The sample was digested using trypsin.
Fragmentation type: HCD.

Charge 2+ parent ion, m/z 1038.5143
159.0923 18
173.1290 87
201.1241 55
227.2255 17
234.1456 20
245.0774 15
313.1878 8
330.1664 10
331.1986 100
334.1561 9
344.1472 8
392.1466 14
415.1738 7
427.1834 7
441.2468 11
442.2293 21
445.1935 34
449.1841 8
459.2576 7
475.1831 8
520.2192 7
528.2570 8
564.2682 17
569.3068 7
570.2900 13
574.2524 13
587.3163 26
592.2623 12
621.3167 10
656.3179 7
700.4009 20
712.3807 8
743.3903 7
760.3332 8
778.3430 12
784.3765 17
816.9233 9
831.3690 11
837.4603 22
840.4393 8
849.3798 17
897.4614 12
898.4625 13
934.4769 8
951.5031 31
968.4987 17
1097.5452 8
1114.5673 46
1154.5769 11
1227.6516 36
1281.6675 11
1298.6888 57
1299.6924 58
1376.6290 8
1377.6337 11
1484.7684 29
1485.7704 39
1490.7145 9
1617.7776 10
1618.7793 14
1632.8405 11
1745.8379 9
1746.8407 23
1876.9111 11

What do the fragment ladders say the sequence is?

Precursor (2+) at m/z 1038.5143: neutral mass 2075.014 Da.

y fragments, read from the C-terminus, starting with one water and one proton (19.018):
y2 234.1456: +215.1278 = a mass that would fit K + S
y3 331.1986: +97.0530 = P
y4 459.2576: +128.0590 = Q
y5 587.3163: +128.0587 = Q
y6 700.4009: +113.0846 = L/I
y7 837.4603: +137.0594 = H
y8 951.5031: +114.0428 = N
y9 1114.5673: +163.0642 = Y
y10 1227.6516: +113.0843 = L/I
y11 1298.6888: +71.0372 = A
y12 1484.7684: +186.0796 = W
Delta (MH+ - last y): 591.25 = an open gap

b series (read from the N-terminus; start 1.007, a proton):
b2 201.1241: +200.1168 = a mass that would fit L/I + S, or T + V
b3 330.1664: +129.0423 = E
b4 445.1935: +115.0271 = D
b5 592.2623: +147.0688 = F
b6 778.3430: +186.0807 = W
b7 849.3798: +71.0368 = A
b ion 1376.6290: +527.2492 = an open gap
b ion 1617.7776: +241.1486 = a mass that would fit L/I + Q
b ion 1745.8379: +128.0603 = Q
Last b ion to whole peptide (MH+, less water): 312.17 = an open gap

From these steps alone: <gap 200.1168>EDFWALYNHLQQP<gap 215.1278>. I and L are not distinguished.

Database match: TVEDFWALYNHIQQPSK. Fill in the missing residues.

TV accounts for the 200.1168 gap (calc. 200.116).
SK accounts for the 215.1278 gap (calc. 215.127).
Total: 2075.011 Da calculated, 2075.014 Da from the precursor.

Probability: 99%
Marked peaks: [(331.1986, "y(3)+"), (173.1290, "a(2)+"), (1299.6924, "y(11)+ M+1"), (1298.6888, "y(11)+"), (201.1241, "b(2)+"), (1114.5673, "y(9)+"), (1485.7704, "y(12)+ M+1"), (1227.6516, "y(10)+"), (445.1935, "b(4)+"), (951.5031, "y(8)+"), (1484.7684, "y(12)+"), (587.3163, "y(5)+"), (837.4603, "y(7)+"), (442.2293, "y(4)-NH3+"), (234.1456, "y(2)+"), (700.4009, "y(6)+"), (159.0923, "Imm-W"), (849.3798, "b(7)+"), (564.2682, "a(5)+"), (245.0774, "internal ED"), (1618.7793, "b(13)+ M+1"), (392.1466, "internal EDF"), (574.2524, "b(5)-H2O+"), (570.2900, "y(5)-NH3+"), (778.3430, "b(6)+"), (592.2623, "b(5)+"), (441.2468, "y(4)-H2O+"), (1281.6675, "y(11)-NH3+"), (831.3690, "b(7)-H2O+"), (1377.6337, "b(11)+ M+1"), (330.1664, "b(3)+"), (1617.7776, "b(13)+"), (1745.8379, "b(14)+"), (334.1561, "internal FW"), (449.1841, "internal DFW"), (1376.6290, "b(11)+"), (313.1878, "y(3)-H2O+"), (344.1472, "internal VED"), (934.4769, "y(8)-NH3+"), (760.3332, "b(6)-H2O+"), (1097.5452, "y(9)-NH3+"), (528.2570, "internal LYNH"), (459.2576, "y(4)+"), (415.1738, "internal YNH"), (520.2192, "internal DFWA"), (427.1834, "b(4)-H2O+"), (569.3068, "y(5)-H2O+")]